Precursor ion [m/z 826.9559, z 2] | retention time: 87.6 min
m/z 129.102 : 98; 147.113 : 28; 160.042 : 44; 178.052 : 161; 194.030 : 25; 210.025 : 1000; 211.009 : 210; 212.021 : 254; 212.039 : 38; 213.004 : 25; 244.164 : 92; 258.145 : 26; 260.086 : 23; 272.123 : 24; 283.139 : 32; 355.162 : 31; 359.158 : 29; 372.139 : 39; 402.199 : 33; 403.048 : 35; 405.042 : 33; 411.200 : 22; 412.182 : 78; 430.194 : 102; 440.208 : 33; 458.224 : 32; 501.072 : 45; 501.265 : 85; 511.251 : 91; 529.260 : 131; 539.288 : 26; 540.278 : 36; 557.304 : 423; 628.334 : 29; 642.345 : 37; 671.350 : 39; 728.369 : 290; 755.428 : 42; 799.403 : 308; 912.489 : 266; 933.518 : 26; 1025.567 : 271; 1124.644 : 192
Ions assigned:
147.113	y1
557.304	y5
671.350	y6
728.369	y7
799.403	y8
912.489	y9
1025.567	y10
1124.644	y11
258.145	b3
430.194	b5
529.260	b6
628.334	b7
129.102	y1-18
540.278	y5-17
355.162	b4-18
412.182	b5-18
511.251	b6-18
402.199	a5
501.265	a6
260.086	SDG internal
272.123	DGV internal
283.139	PGQ internal
359.158	SDGV internal
411.200	PGQQ internal
Matches: {"VASDGVVLLAGNPGQQK": "99%"}
Modifications: none
Formula: C71H121N21O24
Theoretical neutral mass: 1651.8893 Da
Mass error: +4.8 ppm
Bond coverage: 10 of 16
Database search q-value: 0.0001
Precursor neutral mass: 1651.897 Da
Stretches of unproven order: V1-S3, D4-G5, P13-Q16

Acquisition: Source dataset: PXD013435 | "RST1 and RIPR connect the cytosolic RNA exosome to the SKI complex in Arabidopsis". Sample species: Arabidopsis thaliana. For digestion, trypsin was used. The measurements were made on Q Exactive.